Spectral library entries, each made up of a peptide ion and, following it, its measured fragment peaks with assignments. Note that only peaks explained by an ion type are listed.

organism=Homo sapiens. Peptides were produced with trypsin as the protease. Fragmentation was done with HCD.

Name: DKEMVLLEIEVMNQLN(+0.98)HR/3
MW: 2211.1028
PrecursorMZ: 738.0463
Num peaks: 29
175.12 15 y1
215.14 4 int LE-CO
226.12 13 b2-H2O
227.18 4 int LL
243.13 11 int LE
244.13 8 b2
312.18 100 y2
355.16 5 b3-H2O
356.22 5 int LLE
360.16 5 int EMV
373.17 9 b3
427.21 22 y3
473.25 4 int EMVL
485.26 4 int LEIE
504.21 6 b4
540.29 13 y4
603.28 11 b5
668.35 7 y5
716.37 13 b6
765.37 4 y6-NH3
782.39 21 y6
829.45 13 b7
913.43 23 y7
958.49 22 b8
1012.50 13 y8
1071.58 8 b9
1141.55 12 y9
1254.64 5 y10
1299.70 4 b11
Certainty: very high

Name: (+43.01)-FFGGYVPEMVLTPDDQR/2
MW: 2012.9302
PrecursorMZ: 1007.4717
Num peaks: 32
101.07 3 imm Q
120.08 28 imm F
136.08 16 imm Y
163.09 6 a1
175.12 11 y1
191.08 15 b1
199.11 3 int TP
205.10 3 int FG
215.14 4 int LT
227.10 12 int PE
262.12 15 int FGG
278.11 8 int GGY
303.18 45 y2
338.15 17 b2
358.14 8 int PEM
377.18 5 int GGYV
395.17 31 b3
418.21 12 y3
425.18 11 int FGGY
452.19 100 b4
457.21 7 int VPEM
587.26 13 a5
613.26 4 y5-NH3
615.26 33 b5
630.28 47 y5
714.32 7 b6
731.33 26 y6
844.42 17 y7
943.49 9 y8
1074.52 8 y9
1300.62 83 y11
1399.69 8 y12
Certainty: very high

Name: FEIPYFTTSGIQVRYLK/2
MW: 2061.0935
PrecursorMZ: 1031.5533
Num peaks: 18
120.08 11 imm F
147.11 5 y1
183.15 4 int IP-CO
211.15 4 int IP
233.13 23 int PY-CO
249.12 33 a2
261.12 33 int PY
277.12 100 b2
390.20 11 b3
408.19 14 int PYF
706.89 13 y12++
836.96 93 y14++
893.49 15 y15++
1063.62 18 y9
1164.67 23 y10
1265.72 39 y11
1412.79 31 y12
1575.86 13 y13
Certainty: very high

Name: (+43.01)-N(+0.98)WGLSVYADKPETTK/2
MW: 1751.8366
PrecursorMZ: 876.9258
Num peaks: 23
129.10 3 y1-H2O
147.11 5 y1
248.16 8 y2
345.12 3 b2
349.21 5 y3
384.13 14 b3-H2O
385.11 12 b3-NH3
402.14 100 b3
478.25 3 y4
487.23 7 a4
515.23 6 b4
526.77 2 y9++
575.30 29 y5
584.24 8 b5-H2O
619.81 7 y11++
703.40 16 y6
818.43 12 y7
867.92 9 prec-H2O++
868.42 13 prec-NH3++
889.46 24 y8
1052.52 56 y9
1151.59 19 y10
1238.63 53 y11
Certainty: very high

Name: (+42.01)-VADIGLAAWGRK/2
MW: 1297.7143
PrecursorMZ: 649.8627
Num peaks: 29
114.09 35 a1
129.10 8 y1-H2O
130.09 6 y1-NH3
147.11 12 y1
159.09 4 imm W
185.13 21 a2
195.11 16 b2-H2O
213.12 28 b2
286.14 8 int DIG
310.14 5 b3-H2O
328.15 100 b3
360.24 5 y3
413.24 6 a4
429.75 5 y8++
441.24 11 b4
486.29 16 y9++
498.26 28 b5
546.31 14 y4
611.34 5 b6
617.35 20 y5
640.86 17 prec-H2O++
688.39 48 y6
784.44 5 y7-NH3
801.47 21 y7
841.47 3 y8-NH3
858.49 99 y8
971.57 21 y9
1086.60 48 y10
1157.64 19 y11
Certainty: very high